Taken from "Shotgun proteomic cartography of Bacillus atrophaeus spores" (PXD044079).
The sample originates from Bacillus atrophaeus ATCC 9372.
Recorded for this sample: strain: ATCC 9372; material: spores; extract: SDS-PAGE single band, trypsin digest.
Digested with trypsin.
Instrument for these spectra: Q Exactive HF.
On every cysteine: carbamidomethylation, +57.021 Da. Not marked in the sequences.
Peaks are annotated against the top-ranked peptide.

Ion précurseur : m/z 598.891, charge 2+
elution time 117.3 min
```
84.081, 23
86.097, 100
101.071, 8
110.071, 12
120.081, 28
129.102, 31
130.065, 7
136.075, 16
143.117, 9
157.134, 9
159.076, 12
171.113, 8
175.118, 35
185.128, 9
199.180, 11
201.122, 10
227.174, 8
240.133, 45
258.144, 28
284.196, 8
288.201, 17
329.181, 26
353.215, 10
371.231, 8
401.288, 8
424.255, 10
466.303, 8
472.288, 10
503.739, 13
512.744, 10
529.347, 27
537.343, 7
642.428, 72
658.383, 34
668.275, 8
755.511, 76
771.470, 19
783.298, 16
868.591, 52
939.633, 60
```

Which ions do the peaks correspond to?
175.118 = y1, 288.201 = y2, 401.288 = y3, 529.347 = y4, 642.428 = y5, 755.511 = y6, 868.591 = y7, 939.633 = y8, 159.076 = b2, 258.144 = b3, 329.181 = b4, 240.133 = b3-H2O, 424.255 = b5-H2O, 537.343 = b6-H2O, 143.117 = int(VA-CO), 157.134 = int(AL-CO), 171.113 = int(VA), 185.128 = int(AL), 199.180 = int(LL-CO), 227.174 = int(LL), 284.196 = int(VAL), 371.231 = int(SVAL), 86.097 = L/I immonium, 101.071 = Q immonium

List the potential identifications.
1) ASVALLLQLIR | confident

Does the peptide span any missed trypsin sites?
None present.